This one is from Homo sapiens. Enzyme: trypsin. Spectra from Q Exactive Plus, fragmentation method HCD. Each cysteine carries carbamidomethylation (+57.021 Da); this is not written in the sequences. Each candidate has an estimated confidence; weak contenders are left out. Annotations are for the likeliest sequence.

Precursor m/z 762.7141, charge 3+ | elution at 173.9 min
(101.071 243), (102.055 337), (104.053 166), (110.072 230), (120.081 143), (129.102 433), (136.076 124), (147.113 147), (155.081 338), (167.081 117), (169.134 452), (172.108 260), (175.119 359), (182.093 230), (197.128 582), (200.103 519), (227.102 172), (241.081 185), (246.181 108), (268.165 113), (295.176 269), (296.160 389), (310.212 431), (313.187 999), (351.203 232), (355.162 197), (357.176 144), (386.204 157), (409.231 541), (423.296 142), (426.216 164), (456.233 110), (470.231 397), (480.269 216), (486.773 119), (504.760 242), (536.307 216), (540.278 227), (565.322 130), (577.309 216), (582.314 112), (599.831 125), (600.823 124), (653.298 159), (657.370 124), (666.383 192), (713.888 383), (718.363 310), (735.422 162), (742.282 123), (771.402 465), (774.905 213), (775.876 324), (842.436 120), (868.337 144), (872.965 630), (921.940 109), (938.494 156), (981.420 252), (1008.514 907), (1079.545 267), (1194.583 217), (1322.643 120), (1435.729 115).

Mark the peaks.
- a_1, 101.07
- immonium M, 104.05
- immonium H, 110.07
- int. PG, 155.08
- int. PV-28, 169.13
- a_2, 172.11
- y_1, 175.12
- b_2-18, 182.09
- int. PV, 197.13
- b_2, 200.10
- b_3-18, 295.18
- b_3-17, 296.16
- int. PVI, 310.21
- b_3, 313.19
- int. LQD, 357.18
- y_7^2, 386.20
- y_3, 409.23
- int. PVIL, 423.30
- b_4-18, 426.22
- y_9-98^2, 456.23
- y_4, 480.27
- y_10-98^2, 504.76
- y_11-98^2, 540.28
- int. PVILQD, 666.38
- y_14-98^2, 718.36
- b_7-18, 735.42
- y_7, 771.40
- y_15-98^2, 774.91
- y_8, 842.44
- y_17-98^2, 872.97
- y_18-98^2, 938.49
- y_10-98, 1008.51
- y_20^2, 1079.55
- y_12-98, 1194.58
- y_13-98, 1322.64
- y_14-98, 1435.73

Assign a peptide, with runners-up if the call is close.
#1 QALMPVILQDAPS[Phospho]APGHAPHR (high, 99%)

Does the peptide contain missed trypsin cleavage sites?
Zero missed sites.